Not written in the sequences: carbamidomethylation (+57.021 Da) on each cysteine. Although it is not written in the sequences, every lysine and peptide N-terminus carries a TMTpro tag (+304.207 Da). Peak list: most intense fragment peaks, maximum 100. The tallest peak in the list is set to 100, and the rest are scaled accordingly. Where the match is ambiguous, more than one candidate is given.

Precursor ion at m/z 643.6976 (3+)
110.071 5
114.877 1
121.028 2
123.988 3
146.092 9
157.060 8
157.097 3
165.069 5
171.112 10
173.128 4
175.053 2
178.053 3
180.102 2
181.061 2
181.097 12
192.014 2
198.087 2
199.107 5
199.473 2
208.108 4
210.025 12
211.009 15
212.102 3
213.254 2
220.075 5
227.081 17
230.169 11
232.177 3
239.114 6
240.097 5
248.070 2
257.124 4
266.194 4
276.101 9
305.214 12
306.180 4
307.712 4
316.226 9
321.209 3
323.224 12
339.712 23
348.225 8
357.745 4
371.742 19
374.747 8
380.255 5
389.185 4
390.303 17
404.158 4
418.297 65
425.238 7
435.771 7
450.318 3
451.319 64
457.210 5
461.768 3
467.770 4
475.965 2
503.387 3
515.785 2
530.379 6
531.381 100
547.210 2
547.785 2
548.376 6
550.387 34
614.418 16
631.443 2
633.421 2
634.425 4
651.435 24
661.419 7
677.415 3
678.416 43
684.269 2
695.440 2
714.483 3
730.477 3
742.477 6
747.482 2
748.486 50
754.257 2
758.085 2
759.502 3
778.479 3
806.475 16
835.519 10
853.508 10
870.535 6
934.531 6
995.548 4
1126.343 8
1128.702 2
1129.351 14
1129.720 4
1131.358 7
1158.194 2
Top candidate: ILM[+15.9949]QQCSPTVK (99%)
Modifications: oxidation on M3
Formula: C71[13C]14H147N17[15N]4O24S2
Mass error: -0.6 ppm
Explained intensity: 61%
Bond coverage: 10 of 10
Order not fixed by the main ion series: none
Assignments: 171.112 -> internal-PT-CO | 181.097 -> internal-PT-H2O | 199.107 -> internal-PT | 220.075 -> internal-CS-CO | 248.070 -> internal-CS | 257.124 -> internal-QQ | 276.101 -> internal-M[+15.9949]Q | 305.214 -> tag ion | 374.747 -> y4++ | 389.185 -> internal-LM[+15.9949]Q | 390.303 -> a1 | 404.158 -> internal-M[+15.9949]QQ | 418.297 -> b1 | 451.319 -> y1 | 503.387 -> a2 | 531.381 -> b2 | 550.387 -> y2 | 614.418 -> b3-CH4SO | 633.421 -> y3-H2O | 651.435 -> y3 | 678.416 -> b3 | 730.477 -> y4-H2O | 742.477 -> b4-CH4SO | 748.486 -> y4 | 778.479 -> a4 | 806.475 -> b4 | 835.519 -> y5 | 870.535 -> b5-CH4SO | 934.531 -> b5 | 995.548 -> y6

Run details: Proteolytic enzyme: trypsin. Recorded on Orbitrap Exploris 480. Peaks come from MaxQuant's processed lists, in which most multiply charged fragments are given as 1+.